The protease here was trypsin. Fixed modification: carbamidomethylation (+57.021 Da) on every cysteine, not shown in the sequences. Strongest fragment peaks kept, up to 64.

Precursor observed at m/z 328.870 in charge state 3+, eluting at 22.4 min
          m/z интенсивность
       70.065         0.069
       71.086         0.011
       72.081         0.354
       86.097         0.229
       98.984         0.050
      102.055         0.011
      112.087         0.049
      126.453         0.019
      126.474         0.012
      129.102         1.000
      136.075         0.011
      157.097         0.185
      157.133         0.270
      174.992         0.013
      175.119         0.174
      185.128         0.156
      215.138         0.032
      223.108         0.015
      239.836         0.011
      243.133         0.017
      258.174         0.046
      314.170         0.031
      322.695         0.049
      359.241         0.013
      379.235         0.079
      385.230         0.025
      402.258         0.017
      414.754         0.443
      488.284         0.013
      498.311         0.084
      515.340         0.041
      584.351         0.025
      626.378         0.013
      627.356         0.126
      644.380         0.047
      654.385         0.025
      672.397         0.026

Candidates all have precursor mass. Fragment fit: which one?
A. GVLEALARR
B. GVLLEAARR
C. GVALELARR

C
Series b and y, matched ions: 7 for A, 5 for B and 10 for C.

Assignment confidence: 0.99
Annotation: 72.081 -> Imm-V; 86.097 -> Imm-L/I; 102.055 -> Imm-E; 112.087 -> Imm-R-NH3; 129.102 -> a2; 157.097 -> b2; 157.133 -> internal AL-CO; 175.119 -> y1; 185.128 -> internal AL; 215.138 -> internal LE-CO; 243.133 -> internal LE; 258.174 -> y4++; 314.170 -> internal ALE; 322.695 -> y5++; 379.235 -> y6++; 385.230 -> y3-NH3; 402.258 -> y3; 414.754 -> y7++; 498.311 -> y4-NH3; 515.340 -> y4; 626.378 -> y5-H2O; 627.356 -> y5-NH3; 644.380 -> y5; 654.385 -> b7